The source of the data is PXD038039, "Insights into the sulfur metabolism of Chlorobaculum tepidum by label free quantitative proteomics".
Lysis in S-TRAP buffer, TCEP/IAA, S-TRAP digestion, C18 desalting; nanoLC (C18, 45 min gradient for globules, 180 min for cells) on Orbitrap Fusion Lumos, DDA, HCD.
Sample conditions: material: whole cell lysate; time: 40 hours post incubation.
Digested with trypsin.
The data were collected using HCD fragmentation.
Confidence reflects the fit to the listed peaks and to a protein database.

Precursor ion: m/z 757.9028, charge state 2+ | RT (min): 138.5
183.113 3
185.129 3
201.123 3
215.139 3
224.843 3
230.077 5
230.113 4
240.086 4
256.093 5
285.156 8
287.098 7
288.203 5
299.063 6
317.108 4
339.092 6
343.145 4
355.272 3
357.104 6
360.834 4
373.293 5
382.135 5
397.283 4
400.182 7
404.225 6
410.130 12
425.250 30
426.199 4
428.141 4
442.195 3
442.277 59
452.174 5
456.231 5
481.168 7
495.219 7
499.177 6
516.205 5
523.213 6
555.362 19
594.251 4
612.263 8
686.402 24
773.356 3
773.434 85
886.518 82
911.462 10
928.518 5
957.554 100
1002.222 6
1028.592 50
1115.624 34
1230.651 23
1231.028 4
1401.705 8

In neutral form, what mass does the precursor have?
Result 1513.791 Da; calc: (m/z − 1.00728) × 2.

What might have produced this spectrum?
LGNDSAALSMLPGIR, 0.99

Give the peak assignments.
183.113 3 int LS-H2O
185.129 3 int AL
201.123 3 int LS
215.139 3 none
224.843 3 none
230.077 5 int ND
230.113 4 int SAA
240.086 4 none
256.093 5 none
285.156 8 b3
287.098 7 int GND
288.203 5 y2
299.063 6 none
317.108 4 int NDS
339.092 6 none
343.145 4 none
355.272 3 none
357.104 6 none
360.834 4 none
373.293 5 none
382.135 5 none
397.283 4 none
400.182 7 b4
404.225 6 none
410.130 12 none
425.250 30 y4-NH3
426.199 4 none
428.141 4 none
442.195 3 none
442.277 59 y4
452.174 5 none
456.231 5 none
481.168 7 none
495.219 7 none
499.177 6 none
516.205 5 none
523.213 6 none
555.362 19 y5
594.251 4 none
612.263 8 b7-NH3
686.402 24 y6
773.356 3 none
773.434 85 y7
886.518 82 y8
911.462 10 none
928.518 5 none
957.554 100 y9
1002.222 6 none
1028.592 50 y10
1115.624 34 y11
1230.651 23 y12
1231.028 4 none
1401.705 8 y14

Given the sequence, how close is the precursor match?
We calculate m/z 757.9034, so the error is -0.8 ppm.

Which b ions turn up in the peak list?
b3 and b4.

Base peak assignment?
The peak at m/z 957.554 is y9: the last 9 residues (ALSMLPGIR), charge 1+.